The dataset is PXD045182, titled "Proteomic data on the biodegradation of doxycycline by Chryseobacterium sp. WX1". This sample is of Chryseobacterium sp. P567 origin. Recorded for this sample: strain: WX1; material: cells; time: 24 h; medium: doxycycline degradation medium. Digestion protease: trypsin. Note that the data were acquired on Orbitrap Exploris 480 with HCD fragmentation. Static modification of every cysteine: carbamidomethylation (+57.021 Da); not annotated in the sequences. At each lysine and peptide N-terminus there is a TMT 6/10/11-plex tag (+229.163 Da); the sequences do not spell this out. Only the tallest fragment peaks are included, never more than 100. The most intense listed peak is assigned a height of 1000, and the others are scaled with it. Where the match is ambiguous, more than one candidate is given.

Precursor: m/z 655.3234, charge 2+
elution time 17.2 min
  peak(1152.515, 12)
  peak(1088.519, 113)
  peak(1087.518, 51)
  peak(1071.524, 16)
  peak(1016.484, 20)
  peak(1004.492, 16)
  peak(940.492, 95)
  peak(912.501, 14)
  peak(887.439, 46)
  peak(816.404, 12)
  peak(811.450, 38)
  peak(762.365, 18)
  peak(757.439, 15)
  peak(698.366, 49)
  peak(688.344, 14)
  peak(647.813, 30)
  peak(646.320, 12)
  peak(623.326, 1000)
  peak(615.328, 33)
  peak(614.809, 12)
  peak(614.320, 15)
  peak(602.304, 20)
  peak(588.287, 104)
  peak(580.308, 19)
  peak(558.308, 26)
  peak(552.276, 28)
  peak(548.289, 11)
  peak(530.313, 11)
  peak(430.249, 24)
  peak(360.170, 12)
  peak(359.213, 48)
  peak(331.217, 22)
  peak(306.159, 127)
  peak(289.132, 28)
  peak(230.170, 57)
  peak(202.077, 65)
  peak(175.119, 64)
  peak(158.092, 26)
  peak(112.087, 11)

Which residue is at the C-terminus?
R, arginine.

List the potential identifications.
EAQGM[Oxidation]LEMR (99%)

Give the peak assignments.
[(112.087, "immonium R-NH3"), (158.092, "y1-NH3"), (175.119, "y1"), (230.170, "whole tag"), (289.132, "y2-NH3"), (306.159, "y2"), (331.217, "a1"), (359.213, "b1"), (430.249, "b2"), (530.313, "a3"), (548.289, "y4"), (558.308, "b3"), (615.328, "b4"), (623.326, "precursor-CH4SO^2"), (646.320, "precursor-H2O^2"), (688.344, "y6-CH4SO"), (698.366, "b5-CH4SO"), (762.365, "b5"), (811.450, "b6-CH4SO"), (816.404, "y7-CH4SO"), (887.439, "y8-CH4SO"), (940.492, "b7-CH4SO"), (1004.492, "b7")]

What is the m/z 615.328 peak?
It is b4 at m/z 615.328: the first 4 residues (EAQG), charge 1+.

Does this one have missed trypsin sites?
Missed cleavages: none.

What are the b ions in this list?
b1, b2, b3, b4, b5 and b7.

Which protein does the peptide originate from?
Transcription elongation factor GreA (greA, A0A1Z3W8L1, Chryseobacterium indologenes), residues 52 to 60 (shared; other genes: 1).